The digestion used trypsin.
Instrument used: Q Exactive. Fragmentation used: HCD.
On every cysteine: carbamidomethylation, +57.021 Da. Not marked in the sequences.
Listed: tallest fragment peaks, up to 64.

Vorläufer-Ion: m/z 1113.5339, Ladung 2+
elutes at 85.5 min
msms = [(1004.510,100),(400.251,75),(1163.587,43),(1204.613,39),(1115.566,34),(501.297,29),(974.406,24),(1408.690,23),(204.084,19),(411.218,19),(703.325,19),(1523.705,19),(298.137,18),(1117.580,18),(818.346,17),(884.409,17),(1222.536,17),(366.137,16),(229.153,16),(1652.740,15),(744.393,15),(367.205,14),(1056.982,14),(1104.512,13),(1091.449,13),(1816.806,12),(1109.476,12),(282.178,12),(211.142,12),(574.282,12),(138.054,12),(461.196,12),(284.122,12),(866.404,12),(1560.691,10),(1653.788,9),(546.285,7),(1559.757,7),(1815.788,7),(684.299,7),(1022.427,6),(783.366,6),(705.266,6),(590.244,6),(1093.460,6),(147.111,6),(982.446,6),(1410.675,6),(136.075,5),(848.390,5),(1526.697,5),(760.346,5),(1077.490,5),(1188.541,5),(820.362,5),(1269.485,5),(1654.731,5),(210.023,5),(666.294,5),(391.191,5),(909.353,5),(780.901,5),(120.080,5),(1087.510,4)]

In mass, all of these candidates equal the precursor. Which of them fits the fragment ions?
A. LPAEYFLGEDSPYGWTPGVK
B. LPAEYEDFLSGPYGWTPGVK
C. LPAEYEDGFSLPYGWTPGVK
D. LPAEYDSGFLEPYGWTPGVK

Best fit: C
Series b and y, matched ions: 11 for A, 12 for B, 15 for C and 10 for D.

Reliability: almost certain, 99%
Fragment assignments:
147.111  y1
400.251  y4
501.297  y5
744.393  y7
1004.510  y9
1117.580  y10
1204.613  y11
1408.690  y13
1056.982  y19²⁺
211.142  b2
282.178  b3
411.218  b4
574.282  b5
703.325  b6
818.346  b7
1022.427  b9
1109.476  b10
1222.536  b11
229.153  y2-NH3
1091.449  b10-H2O
546.285  a5
1104.512  parent-H2O²⁺
298.137  internal PAE
461.196  internal PAEY
705.266  internal PAEYED
120.080  immonium F
136.075  immonium Y